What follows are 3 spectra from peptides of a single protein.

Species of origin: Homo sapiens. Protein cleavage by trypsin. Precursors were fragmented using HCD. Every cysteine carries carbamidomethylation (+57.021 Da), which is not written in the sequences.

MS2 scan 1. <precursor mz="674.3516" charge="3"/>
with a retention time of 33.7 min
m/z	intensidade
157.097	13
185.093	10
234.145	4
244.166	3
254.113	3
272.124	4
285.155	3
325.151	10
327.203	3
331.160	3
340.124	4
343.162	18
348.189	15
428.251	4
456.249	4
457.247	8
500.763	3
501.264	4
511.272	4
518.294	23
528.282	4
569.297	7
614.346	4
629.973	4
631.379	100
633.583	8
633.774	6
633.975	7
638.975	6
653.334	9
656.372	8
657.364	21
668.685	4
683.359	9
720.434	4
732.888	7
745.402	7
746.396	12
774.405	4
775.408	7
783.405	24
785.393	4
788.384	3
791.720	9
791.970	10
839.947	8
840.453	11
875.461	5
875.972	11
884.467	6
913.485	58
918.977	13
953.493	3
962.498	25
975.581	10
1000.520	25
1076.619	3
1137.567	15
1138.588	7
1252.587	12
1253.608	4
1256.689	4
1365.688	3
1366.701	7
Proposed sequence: PSSAITVIDHSPANSSPRGK, confident
Ion assignments: 913.485 [y_9] | 962.498 [y_19++] | 1000.520 [y_10] | 783.405 [y_15++] | 343.162 [b_4] | 1137.567 [y_11] | 157.097 [a_2] | 918.977 [y_18++] | 1252.587 [y_12] | 840.453 [y_16++ M+1] | 325.151 [b_4-H2O] | 185.093 [b_2] | 683.359 [y_13++] | 656.372 [b_7] | 839.947 [y_16++] | 457.247 [y_9++] | 732.888 [y_14++] | 745.402 [y_7] | 569.297 [y_11++] | 884.467 [b_9] | 875.461 [y_17++] | 456.249 [b_5] | 501.264 [y_10++ M+1] | 511.272 [b_10++] | 340.124 [int. DHS] | 272.124 [b_3] | 774.405 [y_15-H2O++] | 668.685 [precursor-NH3+++] | 428.251 [a_5] | 953.493 [y_19-H2O++] | 254.113 [b_3-H2O] | 500.763 [y_10++] | 1365.688 [y_13]

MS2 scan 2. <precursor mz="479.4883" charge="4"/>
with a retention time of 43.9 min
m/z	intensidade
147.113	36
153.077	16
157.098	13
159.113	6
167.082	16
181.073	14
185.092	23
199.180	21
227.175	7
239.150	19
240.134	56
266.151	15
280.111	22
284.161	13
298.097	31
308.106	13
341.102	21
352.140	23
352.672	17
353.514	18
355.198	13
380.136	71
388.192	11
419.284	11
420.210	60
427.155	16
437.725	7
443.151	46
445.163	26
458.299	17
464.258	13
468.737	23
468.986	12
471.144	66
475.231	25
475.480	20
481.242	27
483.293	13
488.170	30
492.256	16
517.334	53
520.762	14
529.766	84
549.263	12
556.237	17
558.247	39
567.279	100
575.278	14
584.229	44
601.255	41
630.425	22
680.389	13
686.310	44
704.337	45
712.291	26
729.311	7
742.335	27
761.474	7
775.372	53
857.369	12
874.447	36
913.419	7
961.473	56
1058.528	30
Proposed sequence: [Carbamyl]-HCFLQKPSVAHFGSEK, confident
Ion assignments: 567.279 [y_5] | 529.766 [y_10++] | 420.210 [y_4] | 961.473 [y_9] | 775.372 [y_7] | 704.337 [y_6] | 601.255 [b_4] | 147.113 [y_1] | 874.447 [y_8] | 1058.528 [y_10] | 488.170 [b_3] | 481.242 [y_9++] | 712.291 [b_5-NH3] | 475.231 [precursor-NH3++++] | 185.092 [int. PS] | 280.111 [int. CF-CO] | 341.102 [b_2] | 475.480 [precursor-NH3++++ M+1] | 353.514 [y_10+++] | 352.672 [y_6++] | 167.082 [int. PS-H2O] | 153.077 [a_1] | 492.256 [int. PSVAH] | 266.151 [int. PSV-H2O] | 181.073 [b_1] | 520.762 [y_10-H2O++] | 284.161 [int. PSV] | 308.106 [int. CF] | 355.198 [int. PSVA] | 157.098 [int. PS-CO] | 549.263 [y_5-H2O] | 388.192 [y_7++] | 437.725 [y_8++] | 729.311 [b_5]

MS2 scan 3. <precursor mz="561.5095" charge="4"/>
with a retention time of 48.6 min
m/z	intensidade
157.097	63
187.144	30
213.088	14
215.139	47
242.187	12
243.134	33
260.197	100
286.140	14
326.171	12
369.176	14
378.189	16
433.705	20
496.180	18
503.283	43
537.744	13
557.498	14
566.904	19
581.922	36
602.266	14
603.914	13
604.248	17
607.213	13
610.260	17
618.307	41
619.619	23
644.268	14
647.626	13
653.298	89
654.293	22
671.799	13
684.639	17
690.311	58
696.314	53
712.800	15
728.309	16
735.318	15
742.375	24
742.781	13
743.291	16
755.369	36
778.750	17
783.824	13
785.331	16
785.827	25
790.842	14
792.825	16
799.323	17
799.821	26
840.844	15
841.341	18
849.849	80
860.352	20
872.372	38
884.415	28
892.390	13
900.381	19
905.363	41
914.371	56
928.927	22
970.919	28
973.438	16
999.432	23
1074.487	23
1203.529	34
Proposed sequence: [Carbamyl]-IETLYRHCQDEHDNEIK, confident
Ion assignments: 260.197 [y_2] | 653.298 [y_15+++] | 157.097 [b_1] | 696.314 [y_16+++] | 215.139 [int. TL] | 503.283 [y_4] | 618.307 [y_5] | 872.372 [y_13++] | 755.369 [y_6] | 581.922 [y_13+++] | 243.134 [int. EI] | 187.144 [int. TL-CO] | 970.919 [y_15-NH3++] | 884.415 [y_7] | 999.432 [y_8] | 619.619 [y_14+++] | 928.927 [y_14++] | 433.705 [y_7-H2O++] | 496.180 [int. EHDN] | 378.189 [y_6++] | 712.800 [y_11++] | 286.140 [b_2] | 790.842 [y_12++] | 644.268 [y_10++] | 369.176 [b_3-H2O] | 671.799 [b_10-NH3++] | 242.187 [y_2-H2O]

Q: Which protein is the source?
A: E3 SUMO-protein ligase ZNF451 (ZNF451, Q9Y4E5).

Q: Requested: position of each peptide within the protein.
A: PSSAITVIDHSPANSSPRGK (586-605), IETLYRHCQDEHDNEIK (648-664), HCFLQKPSVAHFGSEK (812-827).

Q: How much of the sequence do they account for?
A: Out of 1061 residues, 53; that is 5%.